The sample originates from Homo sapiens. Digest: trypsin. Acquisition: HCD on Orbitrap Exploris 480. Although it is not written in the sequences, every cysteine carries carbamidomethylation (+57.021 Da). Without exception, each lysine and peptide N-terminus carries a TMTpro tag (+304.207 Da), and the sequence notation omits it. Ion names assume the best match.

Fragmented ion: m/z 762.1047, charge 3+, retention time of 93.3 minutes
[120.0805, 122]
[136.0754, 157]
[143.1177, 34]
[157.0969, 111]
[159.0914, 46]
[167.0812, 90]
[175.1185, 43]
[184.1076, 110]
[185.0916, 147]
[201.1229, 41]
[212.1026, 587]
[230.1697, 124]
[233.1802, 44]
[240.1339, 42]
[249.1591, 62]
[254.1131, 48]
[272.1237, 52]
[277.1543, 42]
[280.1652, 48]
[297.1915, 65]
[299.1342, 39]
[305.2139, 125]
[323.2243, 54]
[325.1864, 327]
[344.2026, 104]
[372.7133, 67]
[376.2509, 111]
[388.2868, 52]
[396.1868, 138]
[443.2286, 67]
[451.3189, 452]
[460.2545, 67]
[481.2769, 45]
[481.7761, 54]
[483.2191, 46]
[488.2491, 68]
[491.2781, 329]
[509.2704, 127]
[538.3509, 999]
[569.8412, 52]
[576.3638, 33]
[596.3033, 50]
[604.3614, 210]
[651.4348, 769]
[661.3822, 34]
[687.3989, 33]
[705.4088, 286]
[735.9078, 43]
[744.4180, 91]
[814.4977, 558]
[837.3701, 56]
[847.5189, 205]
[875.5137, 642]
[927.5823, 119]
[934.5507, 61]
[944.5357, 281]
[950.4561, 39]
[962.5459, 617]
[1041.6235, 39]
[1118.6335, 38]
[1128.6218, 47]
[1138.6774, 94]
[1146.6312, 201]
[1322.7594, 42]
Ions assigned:
imm(Y)	136.0754
int. SP-CO	157.0969
int. SP-H2O	167.0812
int. PN-CO	184.1076
int. SP	185.0916
int. IS	201.1229
int. PN	212.1026
int. LY-CO	249.1591
int. SPS-H2O	254.1131
int. SPS	272.1237
int. LY	277.1543
int. SPN	299.1342
tag ion	305.2139
int. PNL	325.1864
b1	376.2509
int. PSPN	396.1868
y1	451.3189
int. PNLY	488.2491
b2	491.2781
int. PSPNL	509.2704
y2	538.3509
y7(2+)	569.8412
a3	576.3638
b3	604.3614
y3	651.4348
b4-H2O	687.3989
b4	705.4088
b5-H2O	744.4180
y4	814.4977
a6	847.5189
b6	875.5137
y5	927.5823
a7	934.5507
b7-H2O	944.5357
b7	962.5459
y6	1041.6235
a9	1118.6335
b9-H2O	1128.6218
y7	1138.6774
b9	1146.6312
y9	1322.7594
Interpretation: ADLTGISPSPNLYLSK
Posterior probability: 99%
Also possible: none in contention
PTMs: only the fixed ones
Calculated mass: 2283.2971 Da
Precursor error: -2.1 ppm
Bonds covered: 13 of 15
Stretches of unproven order: G5-I6, P8-S9